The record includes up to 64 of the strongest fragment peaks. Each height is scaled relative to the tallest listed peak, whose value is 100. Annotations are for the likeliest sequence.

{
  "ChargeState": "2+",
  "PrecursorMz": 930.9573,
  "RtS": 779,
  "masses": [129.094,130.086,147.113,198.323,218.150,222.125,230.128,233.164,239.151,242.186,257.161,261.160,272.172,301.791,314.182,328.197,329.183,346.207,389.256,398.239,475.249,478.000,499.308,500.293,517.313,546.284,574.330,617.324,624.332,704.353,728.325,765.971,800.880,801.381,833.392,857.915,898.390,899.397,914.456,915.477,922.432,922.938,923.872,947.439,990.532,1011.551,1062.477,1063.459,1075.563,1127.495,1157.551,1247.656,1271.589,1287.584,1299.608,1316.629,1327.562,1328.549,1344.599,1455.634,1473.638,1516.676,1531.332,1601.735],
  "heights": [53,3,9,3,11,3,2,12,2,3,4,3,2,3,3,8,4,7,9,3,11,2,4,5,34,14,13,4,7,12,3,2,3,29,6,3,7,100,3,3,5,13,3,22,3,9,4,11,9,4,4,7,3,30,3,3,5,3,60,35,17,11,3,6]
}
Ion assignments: y1 +K (147.11), y2 +A (218.15), y3 +Q (346.21), y4 +E (475.25), y5 +A (546.28), y6 +A (617.32), y7 +S (704.35), y8 +E (833.39), y9 +N (947.44), y10 +D (1062.48), y12 +PQ (1287.58), y13 +G (1344.60), y15++ +KQ (800.88), b2 +FL (261.16), b3 +K (389.26), b4 +Q (517.31), b5 +G (574.33), b8 +PQD (914.46), b10 +NE (1157.55), b16++ (857.92), y1-NH3 (130.09), y3-H2O (328.20), y3-NH3 (329.18), y13-NH3 (1327.56), y14-NH3 (1455.63), y14-NH3++ (728.33), b4-H2O (499.31), b4-NH3 (500.29), a2 (233.16), precursor-NH3++ (922.43), int. LK (242.19), int. KQ (257.16), int. KQG (314.18)
Peptide: FLKQGPQDNESAAEQAK - 99%
Molecular formula: C79H125N23O29 | Calculated mass: 1859.9014 Da | Mass error: -0.7 ppm | Explained intensity: 52% | Cleavages seen: 14 of 16 | Protein match: Uncharacterized protein (SMACR_00823, A0A8S9A2A6) | Protein positions: 311-327 | Organism: Sordaria macrospora | Precursor neutral mass: 1859.900 Da | Order not fixed by the main ion series: F1-L2, P6-Q7

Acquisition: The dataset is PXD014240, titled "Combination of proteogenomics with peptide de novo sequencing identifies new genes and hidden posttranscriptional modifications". Taxonomy: Sordaria macrospora. Experimental condition: strain: R19027 (wild type); genotype: wild type; genome: PRJNA391581; material: mycelium; time: 7 days; medium: BMM liquid medium; method: trypsin digestion, pH 8. Peptides were generated by digestion with trypsin.